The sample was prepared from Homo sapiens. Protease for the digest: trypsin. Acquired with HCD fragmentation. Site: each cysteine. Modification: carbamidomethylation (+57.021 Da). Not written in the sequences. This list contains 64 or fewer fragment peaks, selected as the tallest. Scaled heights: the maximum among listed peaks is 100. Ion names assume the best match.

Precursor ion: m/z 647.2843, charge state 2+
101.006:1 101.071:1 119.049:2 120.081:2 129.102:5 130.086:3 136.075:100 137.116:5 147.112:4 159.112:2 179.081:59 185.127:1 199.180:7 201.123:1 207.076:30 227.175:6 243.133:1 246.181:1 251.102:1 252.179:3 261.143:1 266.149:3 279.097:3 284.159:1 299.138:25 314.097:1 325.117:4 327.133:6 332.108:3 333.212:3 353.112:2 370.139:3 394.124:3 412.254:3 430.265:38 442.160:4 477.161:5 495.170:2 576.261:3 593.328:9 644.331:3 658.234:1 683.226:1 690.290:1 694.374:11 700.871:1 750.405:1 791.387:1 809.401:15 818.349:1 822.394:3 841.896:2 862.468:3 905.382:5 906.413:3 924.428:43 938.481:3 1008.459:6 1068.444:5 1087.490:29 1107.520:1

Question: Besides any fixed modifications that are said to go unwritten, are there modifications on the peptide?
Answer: Yes. Reportable: carbamylation on the N-terminus.

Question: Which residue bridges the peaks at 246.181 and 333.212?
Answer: The gap amounts to 87.031; the matching residue is serine (S) at residue mass 87.032.

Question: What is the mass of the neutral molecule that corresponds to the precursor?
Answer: Applying (m/z − 1.00728) × 2 yields 1292.554 Da.

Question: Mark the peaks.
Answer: 147.112 y1 +K, 246.181 y2 +V, 333.212 y3 +S, 430.265 y4 +P, 593.328 y5 +Y, 694.374 y6 +T, 809.401 y7 +D, 924.428 y8 +D, 1087.490 y9 +Y, 207.076 b1 +(carb)-Y, 370.139 b2 +Y, 129.102 y1-H2O, 130.086 y1-NH3, 412.254 y4-H2O, 791.387 y7-H2O, 906.413 y8-H2O, 683.226 b5-H2O, 179.081 a1, 251.102 int. YD-CO, 266.149 int. PSV-H2O, 279.097 int. YD, 284.159 int. PSV, 314.097 int. DDT-H2O, 332.108 int. DDT, 394.124 int. YDD, 495.170 int. YDDT, 136.075 Y immonium

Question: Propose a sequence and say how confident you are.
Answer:
1. (carb)-YYDDTYPSVK 99%

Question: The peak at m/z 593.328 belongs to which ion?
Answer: The signal at m/z 593.328 is annotated y5: the last 5 residues (YPSVK), charge 1+.